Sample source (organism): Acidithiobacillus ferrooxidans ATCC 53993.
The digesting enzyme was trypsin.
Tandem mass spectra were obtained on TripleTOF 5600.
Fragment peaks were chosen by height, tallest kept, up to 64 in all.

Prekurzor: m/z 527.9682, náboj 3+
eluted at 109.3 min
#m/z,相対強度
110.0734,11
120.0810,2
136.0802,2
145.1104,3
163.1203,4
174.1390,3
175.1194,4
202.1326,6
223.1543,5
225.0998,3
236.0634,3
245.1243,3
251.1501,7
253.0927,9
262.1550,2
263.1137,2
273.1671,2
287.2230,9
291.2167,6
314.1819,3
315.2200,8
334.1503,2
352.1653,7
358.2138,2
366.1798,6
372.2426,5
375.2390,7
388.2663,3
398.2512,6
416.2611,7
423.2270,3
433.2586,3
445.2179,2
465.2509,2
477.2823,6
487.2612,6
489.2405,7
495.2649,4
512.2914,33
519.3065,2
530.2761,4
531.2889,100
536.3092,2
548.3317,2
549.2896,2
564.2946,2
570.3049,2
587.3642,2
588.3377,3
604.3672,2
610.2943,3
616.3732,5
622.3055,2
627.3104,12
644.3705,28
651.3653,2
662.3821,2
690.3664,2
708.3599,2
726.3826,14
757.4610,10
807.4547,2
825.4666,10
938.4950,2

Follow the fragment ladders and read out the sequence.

From precursor m/z 527.9682 and charge 3+, the neutral mass comes to 1580.883 Da.

y series read C-terminus first; origin at water plus a proton (19.018):
y1 175.1194: +156.1016 = R
y2 262.1550: +87.0356 = S
y3 375.2390: +113.0840 = L/I
y4 512.2914: +137.0524 = H
y5 627.3104: +115.0190 = D
y6 726.3826: +99.0722 = V
y7 825.4666: +99.0840 = V
Remainder from the last y ion to MH+: 756.42 = residues left unassigned

Beginning at a proton (1.007), read the b ions from the N-terminus:
b1 202.1326: +201.1253 = G with the terminal +144.10
b2 315.2200: +113.0874 = L/I
b3 416.2611: +101.0411 = T
b4 531.2889: +115.0278 = D
b5 644.3705: +113.0816 = L/I
b6 757.4610: +113.0905 = L/I

The peptide assignment is [iTRAQ4plex]-GITDILVVDHLSR, for which the calculated mass is 1580.901 Da. These steps cannot tell L from I.

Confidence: near certain
Peak identities:
* 175.1194 = y1
* 262.1550 = y2
* 375.2390 = y3
* 512.2914 = y4
* 627.3104 = y5
* 726.3826 = y6
* 825.4666 = y7
* 202.1326 = b1
* 315.2200 = b2
* 416.2611 = b3
* 531.2889 = b4
* 644.3705 = b5
* 757.4610 = b6
* 245.1243 = y2-NH3
* 358.2138 = y3-NH3
* 495.2649 = y4-NH3
* 610.2943 = y5-NH3
* 807.4547 = y7-H2O
* 398.2512 = b3-H2O
* 174.1390 = a1
* 287.2230 = a2
* 388.2663 = a3
* 223.1543 = HL-CO internal
* 225.0998 = DH-CO internal
* 251.1501 = HL internal
* 253.0927 = DH internal
* 352.1653 = VDH internal
* 366.1798 = DHL internal
* 110.0734 = imm H
* 145.1104 = tag ion